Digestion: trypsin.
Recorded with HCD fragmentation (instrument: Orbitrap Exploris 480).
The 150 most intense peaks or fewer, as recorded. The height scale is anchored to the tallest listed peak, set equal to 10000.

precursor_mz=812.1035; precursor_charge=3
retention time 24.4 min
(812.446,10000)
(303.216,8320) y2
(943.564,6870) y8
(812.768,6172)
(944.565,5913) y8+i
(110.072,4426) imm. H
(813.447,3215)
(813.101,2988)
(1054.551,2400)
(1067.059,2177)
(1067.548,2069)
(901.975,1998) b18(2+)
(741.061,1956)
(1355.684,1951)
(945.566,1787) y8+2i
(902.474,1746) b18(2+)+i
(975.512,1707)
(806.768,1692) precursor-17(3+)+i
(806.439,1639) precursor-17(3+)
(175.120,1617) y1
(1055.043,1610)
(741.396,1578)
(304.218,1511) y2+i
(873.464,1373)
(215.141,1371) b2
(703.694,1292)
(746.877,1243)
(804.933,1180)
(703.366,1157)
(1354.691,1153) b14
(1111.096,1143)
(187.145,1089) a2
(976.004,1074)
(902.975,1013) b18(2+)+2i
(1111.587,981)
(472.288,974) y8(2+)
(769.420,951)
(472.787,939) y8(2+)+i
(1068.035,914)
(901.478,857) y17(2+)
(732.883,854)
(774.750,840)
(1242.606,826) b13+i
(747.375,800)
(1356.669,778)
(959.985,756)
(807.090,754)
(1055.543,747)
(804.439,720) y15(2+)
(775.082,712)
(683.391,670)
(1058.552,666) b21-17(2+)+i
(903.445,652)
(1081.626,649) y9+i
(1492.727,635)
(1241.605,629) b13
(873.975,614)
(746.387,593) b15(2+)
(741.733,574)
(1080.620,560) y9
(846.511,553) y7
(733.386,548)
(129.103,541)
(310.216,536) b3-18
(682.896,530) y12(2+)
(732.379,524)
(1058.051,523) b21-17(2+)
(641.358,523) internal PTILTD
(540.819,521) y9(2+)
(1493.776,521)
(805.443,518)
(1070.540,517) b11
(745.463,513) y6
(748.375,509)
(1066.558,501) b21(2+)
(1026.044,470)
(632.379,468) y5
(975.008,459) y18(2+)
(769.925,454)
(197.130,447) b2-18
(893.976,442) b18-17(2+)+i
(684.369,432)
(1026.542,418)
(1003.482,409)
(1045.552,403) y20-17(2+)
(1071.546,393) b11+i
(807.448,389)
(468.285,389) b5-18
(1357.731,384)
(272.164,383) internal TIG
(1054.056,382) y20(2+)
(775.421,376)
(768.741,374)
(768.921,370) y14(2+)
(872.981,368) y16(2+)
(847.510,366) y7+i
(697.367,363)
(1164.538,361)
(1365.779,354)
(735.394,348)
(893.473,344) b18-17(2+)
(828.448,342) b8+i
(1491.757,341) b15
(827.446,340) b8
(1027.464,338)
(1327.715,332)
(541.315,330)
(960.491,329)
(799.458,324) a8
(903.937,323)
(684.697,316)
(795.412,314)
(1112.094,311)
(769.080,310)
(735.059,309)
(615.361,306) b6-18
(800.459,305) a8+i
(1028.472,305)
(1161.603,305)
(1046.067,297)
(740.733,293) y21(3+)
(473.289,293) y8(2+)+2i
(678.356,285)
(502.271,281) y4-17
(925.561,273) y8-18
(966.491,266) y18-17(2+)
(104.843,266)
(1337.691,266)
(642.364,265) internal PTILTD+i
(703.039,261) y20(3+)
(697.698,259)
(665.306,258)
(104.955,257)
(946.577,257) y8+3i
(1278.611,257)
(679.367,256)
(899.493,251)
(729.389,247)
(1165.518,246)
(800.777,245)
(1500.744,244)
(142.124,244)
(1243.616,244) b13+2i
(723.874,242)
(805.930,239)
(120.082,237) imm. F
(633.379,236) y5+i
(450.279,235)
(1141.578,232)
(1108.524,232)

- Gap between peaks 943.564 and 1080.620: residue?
  The separation is 137.056, consistent with histidine (H) at residue mass 137.059.

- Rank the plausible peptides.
  LTIGTFGHAGDGNLHPTILTDKR
Assignment confidence: near certain, 99%